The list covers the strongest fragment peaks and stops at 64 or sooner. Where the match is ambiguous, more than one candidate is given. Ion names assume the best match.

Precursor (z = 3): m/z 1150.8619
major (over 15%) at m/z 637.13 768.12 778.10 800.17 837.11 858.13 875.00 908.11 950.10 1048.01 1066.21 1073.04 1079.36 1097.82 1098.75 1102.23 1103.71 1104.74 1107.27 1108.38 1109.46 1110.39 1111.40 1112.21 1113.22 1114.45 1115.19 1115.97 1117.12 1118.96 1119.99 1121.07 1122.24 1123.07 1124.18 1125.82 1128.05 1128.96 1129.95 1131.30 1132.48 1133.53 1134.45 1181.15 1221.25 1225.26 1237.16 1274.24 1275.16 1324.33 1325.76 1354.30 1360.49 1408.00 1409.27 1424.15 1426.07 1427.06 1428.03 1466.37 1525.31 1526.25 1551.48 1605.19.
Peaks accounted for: nothing assigned
Top hit: no reliable match
Observed mass: 3449.564 Da

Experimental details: Digested with trypsin. Tandem mass spectra were obtained by CID. Low-resolution MS/MS; allow 0.5 m/z on fragment masses.